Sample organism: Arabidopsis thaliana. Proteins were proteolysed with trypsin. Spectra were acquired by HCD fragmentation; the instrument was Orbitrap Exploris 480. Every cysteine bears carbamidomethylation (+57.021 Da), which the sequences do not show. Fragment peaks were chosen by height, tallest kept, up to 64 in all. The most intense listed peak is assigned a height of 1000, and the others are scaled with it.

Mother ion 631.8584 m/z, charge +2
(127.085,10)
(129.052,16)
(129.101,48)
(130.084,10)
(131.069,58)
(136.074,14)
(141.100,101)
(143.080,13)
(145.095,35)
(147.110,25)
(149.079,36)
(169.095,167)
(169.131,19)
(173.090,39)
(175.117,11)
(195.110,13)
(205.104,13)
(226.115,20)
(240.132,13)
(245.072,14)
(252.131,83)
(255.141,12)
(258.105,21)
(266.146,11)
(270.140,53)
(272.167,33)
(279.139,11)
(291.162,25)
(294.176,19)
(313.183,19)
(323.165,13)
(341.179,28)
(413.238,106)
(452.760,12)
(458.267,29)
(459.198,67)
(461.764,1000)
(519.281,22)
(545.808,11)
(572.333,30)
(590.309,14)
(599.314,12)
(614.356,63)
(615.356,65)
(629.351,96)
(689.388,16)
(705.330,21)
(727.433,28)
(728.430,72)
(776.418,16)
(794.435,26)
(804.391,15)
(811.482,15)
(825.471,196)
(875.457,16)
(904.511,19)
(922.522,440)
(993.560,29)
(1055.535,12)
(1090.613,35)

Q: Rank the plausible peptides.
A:
#1 ATPAPPVGPALGSK - almost certain

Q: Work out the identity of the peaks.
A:
129.10 y1-H2O
130.08 y1-NH3
141.10 internal-PA-CO
145.10 a2
147.11 y1
169.10 internal-PA
173.09 b2
195.11 internal-PP
226.12 internal-GPA
252.13 b3-H2O
266.15 internal-PAP
270.14 b3
291.16 y3
294.18 internal-PPV
313.18 a4
323.17 b4-H2O
341.18 b4
413.24 y9^2+
452.76 y10-H2O^2+
461.76 y10^2+
545.81 y12^2+
572.33 y6
629.35 y7
825.47 y9
904.51 y10-H2O
922.52 y10
993.56 y11
1090.61 y12
Likely interfering peptide: AADEM(ox)IGVSVPR, charge 2, m/z 630.82; its peaks: b2 143.08, y1 175.12, b3 258.11, y2 272.17, y4 458.27, y6 614.36, y7 727.43